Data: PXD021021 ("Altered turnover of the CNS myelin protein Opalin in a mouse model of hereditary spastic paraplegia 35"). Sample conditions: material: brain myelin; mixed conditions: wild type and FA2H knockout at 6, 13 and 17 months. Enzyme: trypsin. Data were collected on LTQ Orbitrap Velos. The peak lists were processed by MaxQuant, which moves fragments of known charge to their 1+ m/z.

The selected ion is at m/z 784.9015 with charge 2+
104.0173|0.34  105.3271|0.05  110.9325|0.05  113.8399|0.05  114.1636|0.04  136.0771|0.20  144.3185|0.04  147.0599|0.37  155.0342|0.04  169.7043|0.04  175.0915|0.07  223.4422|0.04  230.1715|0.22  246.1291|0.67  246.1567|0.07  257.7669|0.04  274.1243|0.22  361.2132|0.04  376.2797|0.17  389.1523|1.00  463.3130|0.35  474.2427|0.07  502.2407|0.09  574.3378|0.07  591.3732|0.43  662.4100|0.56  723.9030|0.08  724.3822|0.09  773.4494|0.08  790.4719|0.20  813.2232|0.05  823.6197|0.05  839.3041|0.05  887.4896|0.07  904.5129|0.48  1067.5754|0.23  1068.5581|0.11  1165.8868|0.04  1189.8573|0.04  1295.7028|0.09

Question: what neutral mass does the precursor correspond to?
1567.788 Da [(m/z − 1.00728) × 2].

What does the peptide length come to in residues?
11 residues in total.

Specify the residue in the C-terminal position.
Lysine, written K.

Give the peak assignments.
376.2797,y1+
463.3130,y2+
591.3732,y3+
662.4100,y4+
790.4719,y5+
904.5129,y6+
1067.5754,y7+
1295.7028,y9+
274.1243,b2+
389.1523,b3+
502.2407,b4+
773.4494,y5-NH3+
887.4896,y6-NH3+
147.0599,a1+
246.1291,a2+
474.2427,a4+
136.0771,immonium Y
230.1715,whole tag

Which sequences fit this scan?
C[Propionamide]VDLYNQAQSK[TMT6plex] 99%

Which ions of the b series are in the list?
b2, b3 and b4.